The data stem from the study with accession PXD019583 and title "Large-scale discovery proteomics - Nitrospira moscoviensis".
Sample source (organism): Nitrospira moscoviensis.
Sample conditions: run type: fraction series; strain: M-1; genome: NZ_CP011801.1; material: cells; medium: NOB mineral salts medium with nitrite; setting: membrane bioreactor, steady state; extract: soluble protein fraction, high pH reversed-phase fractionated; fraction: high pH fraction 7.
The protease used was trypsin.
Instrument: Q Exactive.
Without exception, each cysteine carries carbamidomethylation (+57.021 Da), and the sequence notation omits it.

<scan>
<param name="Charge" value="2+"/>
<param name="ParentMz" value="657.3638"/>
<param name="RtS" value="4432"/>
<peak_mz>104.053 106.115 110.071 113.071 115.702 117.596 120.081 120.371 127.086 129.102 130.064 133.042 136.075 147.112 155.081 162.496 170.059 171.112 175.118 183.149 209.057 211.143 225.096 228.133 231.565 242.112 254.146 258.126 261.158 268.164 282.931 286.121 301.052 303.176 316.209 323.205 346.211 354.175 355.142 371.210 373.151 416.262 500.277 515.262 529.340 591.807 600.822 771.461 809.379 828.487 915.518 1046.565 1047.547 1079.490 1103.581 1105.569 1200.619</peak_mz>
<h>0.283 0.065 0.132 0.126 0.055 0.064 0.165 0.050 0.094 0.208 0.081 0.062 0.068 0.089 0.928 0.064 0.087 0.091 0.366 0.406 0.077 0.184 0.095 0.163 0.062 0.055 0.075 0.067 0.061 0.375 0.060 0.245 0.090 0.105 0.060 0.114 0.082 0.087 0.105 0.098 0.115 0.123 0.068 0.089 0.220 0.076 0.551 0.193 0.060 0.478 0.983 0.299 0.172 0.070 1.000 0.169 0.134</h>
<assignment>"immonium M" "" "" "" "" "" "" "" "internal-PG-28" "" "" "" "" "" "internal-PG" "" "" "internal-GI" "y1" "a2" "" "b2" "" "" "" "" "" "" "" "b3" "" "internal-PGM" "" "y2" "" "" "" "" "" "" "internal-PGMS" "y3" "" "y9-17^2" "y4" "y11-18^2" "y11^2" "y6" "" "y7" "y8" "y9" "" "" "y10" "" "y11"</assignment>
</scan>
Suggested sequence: LPGMSGIELLQR - 99%
Monoisotopic mass: 1312.7173 Da
Matched intensity: 70%
Bonds covered: 10 of 11
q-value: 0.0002
Protein's organism: Nitrospira moscoviensis
Observed mass: 1312.713 Da
Order not fixed by the main ion series: I7-E8